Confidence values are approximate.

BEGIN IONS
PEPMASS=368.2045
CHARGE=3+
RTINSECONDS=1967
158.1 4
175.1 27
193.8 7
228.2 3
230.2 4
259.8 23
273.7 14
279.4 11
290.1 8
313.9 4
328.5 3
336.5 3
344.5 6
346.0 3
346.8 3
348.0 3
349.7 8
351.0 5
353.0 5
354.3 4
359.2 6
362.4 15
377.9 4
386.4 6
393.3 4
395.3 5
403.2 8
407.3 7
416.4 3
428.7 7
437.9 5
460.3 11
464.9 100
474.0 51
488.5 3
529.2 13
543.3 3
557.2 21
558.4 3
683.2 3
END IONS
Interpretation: [+229.1629]-RC[+57.0215]PGLDR
Probability correct: 99%
Mods: a TMT 6/10/11-plex tag on the N-terminus and carbamidomethylation on C2 | Formula: C42[13C]4H80N15[15N]O13S | Calculated mass: 1101.5916 Da | Mass error: +0.1 ppm | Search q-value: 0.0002 | Protein match: Leucine-rich repeat and WD repeat-containing protein 1 (PAPYR_3887, A0ABQ8UNY5) | Organism: Paratrimastix pyriformis | Precursor neutral mass: 1101.592 Da | Order not shown by the fragments: none
Fragment assignments:
464.9  b(6)^2
175.1  y(1)
557.2  y(5)
362.4  p-18^3
273.7  b(2)^2
529.2  b(2)-17
279.4  y(5)^2
460.3  y(4)
403.2  y(3)
290.1  y(2)
407.3  b(5)^2
359.2  y(6)^2
386.4  b(1)
158.1  y(1)-17
558.4  y(5) isotope

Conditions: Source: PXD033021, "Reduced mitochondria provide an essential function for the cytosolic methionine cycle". The material is from Paratrimastix pyriformis. The proteins were cleaved with trypsin. Acquired on Orbitrap Fusion with CID. Fragment m/z values are accurate only to about 0.5.